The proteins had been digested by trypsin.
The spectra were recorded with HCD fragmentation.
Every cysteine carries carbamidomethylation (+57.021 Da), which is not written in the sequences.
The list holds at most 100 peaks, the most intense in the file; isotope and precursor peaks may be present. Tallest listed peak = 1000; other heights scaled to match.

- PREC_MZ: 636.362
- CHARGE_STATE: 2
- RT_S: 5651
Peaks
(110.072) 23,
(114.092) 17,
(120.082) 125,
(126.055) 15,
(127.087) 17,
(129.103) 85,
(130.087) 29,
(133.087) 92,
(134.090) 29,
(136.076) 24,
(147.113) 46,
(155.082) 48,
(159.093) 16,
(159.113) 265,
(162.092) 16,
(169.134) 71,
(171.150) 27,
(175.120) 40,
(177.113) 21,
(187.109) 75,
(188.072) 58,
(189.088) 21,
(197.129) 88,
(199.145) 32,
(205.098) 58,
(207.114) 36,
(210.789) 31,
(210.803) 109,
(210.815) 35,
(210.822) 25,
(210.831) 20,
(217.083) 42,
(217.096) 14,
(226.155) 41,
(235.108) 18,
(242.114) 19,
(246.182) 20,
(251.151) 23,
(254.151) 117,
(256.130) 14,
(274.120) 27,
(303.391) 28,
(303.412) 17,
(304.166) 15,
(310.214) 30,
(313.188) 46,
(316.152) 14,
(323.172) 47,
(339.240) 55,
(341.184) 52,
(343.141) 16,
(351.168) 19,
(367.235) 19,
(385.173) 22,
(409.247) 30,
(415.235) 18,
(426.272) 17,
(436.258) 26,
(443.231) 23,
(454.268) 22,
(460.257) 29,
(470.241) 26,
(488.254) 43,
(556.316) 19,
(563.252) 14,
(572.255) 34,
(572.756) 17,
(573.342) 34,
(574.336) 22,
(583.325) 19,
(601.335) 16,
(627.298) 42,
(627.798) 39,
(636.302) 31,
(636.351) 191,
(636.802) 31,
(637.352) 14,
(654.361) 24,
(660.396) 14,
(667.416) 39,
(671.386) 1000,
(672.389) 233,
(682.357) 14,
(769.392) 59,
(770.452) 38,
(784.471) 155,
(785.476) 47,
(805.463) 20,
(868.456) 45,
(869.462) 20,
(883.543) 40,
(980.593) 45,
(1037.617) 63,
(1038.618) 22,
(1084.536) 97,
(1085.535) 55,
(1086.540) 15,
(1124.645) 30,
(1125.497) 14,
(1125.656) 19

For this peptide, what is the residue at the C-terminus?
R (arginine).

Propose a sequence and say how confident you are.
FSGPVIPGQTLR
Estimated confidence: very high, 99%

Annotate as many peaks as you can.
* 120.082 = immonium F
* 175.120 = y1
* 207.114 = a2
* 217.096 = b2-H2O
* 235.108 = b2
* 242.114 = internal SGP
* 254.151 = internal GPV
* 274.120 = b3-H2O
* 310.214 = internal PVI
* 341.184 = internal SGPV
* 367.235 = internal GPVI
* 460.257 = a5
* 470.241 = b5-H2O
* 488.254 = b5
* 556.316 = y5-H2O
* 573.342 = a6
* 574.336 = y5
* 583.325 = b6-H2O
* 601.335 = b6
* 654.361 = y6-NH3
* 671.386 = y6
* 672.389 = y6 iso1
* 784.471 = y7
* 785.476 = y7 iso1
* 883.543 = y8
* 980.593 = y9
* 1037.617 = y10
* 1038.618 = y10 iso1
* 1124.645 = y11
* 1125.656 = y11 iso1
Looks chimeric with: SVSEVSSWYVK (2+), giving y1 147.113, b2 187.109, y2 246.182, y3 409.247, y5 682.357, y6 769.392, y7 868.456, y9 1084.536